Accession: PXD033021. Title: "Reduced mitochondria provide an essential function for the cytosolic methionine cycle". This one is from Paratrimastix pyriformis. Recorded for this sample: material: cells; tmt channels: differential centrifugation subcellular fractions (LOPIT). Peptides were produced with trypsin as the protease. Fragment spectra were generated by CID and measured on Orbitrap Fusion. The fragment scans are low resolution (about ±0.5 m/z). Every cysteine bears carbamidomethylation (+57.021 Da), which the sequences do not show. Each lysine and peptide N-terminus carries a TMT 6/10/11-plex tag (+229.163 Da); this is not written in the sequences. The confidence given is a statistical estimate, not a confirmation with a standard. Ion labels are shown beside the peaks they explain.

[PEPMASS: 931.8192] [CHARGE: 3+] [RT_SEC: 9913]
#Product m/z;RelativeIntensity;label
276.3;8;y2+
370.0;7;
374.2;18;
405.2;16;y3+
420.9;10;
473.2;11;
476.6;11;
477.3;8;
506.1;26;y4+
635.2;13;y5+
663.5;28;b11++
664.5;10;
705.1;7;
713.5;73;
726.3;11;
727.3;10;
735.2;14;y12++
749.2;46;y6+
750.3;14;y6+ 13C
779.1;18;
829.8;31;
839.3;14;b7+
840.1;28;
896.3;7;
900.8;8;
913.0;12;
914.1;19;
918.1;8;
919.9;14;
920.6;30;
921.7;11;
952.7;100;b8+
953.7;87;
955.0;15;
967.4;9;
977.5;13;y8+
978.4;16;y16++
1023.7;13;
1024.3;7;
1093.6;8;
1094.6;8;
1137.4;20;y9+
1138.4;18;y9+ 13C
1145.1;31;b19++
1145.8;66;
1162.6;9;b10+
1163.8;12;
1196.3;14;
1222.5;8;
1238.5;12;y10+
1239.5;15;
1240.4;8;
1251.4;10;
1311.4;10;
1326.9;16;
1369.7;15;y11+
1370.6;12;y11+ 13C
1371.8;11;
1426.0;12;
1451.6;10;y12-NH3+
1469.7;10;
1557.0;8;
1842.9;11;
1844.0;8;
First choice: LAGPSAIIPLYVMTCDLNETETR (99%)
Elemental formula: C119[13C]4H202N29[15N]O39S2
Monoisotopic mass: 2792.4291 Da
Matched intensity: 37%
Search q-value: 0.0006
Organism: Paratrimastix pyriformis